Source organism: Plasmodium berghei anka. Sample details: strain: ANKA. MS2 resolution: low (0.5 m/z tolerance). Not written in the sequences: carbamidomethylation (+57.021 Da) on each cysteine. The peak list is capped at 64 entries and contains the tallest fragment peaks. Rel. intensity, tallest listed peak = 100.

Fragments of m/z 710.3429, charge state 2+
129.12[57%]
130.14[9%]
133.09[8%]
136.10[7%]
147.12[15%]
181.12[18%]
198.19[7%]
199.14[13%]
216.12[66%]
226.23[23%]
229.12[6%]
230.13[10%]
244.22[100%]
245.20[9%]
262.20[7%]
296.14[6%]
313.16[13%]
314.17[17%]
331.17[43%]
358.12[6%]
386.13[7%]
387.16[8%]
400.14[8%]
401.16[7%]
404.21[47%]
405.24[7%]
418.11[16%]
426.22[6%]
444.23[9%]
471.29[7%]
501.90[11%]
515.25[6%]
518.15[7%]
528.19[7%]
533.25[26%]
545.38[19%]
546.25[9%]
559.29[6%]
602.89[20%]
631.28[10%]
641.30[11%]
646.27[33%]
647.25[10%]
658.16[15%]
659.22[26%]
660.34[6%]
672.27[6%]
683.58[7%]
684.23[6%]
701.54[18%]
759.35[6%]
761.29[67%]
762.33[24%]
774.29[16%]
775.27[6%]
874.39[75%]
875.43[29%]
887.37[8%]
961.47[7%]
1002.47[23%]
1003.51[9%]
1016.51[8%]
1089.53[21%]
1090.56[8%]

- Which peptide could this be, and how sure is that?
  * SQDSKIDIECPK - 0.99

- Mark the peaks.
  147.12 → y1
244.22 → y2
404.21 → y3
533.25 → y4
646.27 → y5
761.29 → y6
874.39 → y7
1002.47 → y8
501.90 → y8++
1089.53 → y9
545.38 → y9++
602.89 → y10++
216.12 → b2
331.17 → b3
418.11 → b4
546.25 → b5
659.22 → b6
774.29 → b7
887.37 → b8
444.23 → b8++
1016.51 → b9
129.12 → y1-H2O
386.13 → y3-H2O
387.16 → y3-NH3
515.25 → y4-H2O
198.19 → b2-H2O
199.14 → b2-NH3
313.16 → b3-H2O
314.17 → b3-NH3
400.14 → b4-H2O
528.19 → b5-H2O
641.30 → b6-H2O
518.15 → a5
631.28 → a6
701.54 → prec-H2O++
405.24 → y3 iso1
647.25 → y5 iso1
660.34 → b6 iso1
762.33 → y6 iso1
775.27 → b7 iso1
875.43 → y7 iso1
1003.51 → y8 iso1
1090.56 → y9 iso1

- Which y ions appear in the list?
  y1, y2, y3, y4, y5, y6, y7, y8, y9 and y10.

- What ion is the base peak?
  Ion y2 is the peak at m/z 244.22: the last 2 residues (PK), charge 1+.

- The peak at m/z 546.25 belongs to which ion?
  Ion b5 is the peak at m/z 546.25: the first 5 residues (SQDSK), charge 1+.

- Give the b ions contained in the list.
  b2, b3, b4, b5, b6, b7, b8 and b9.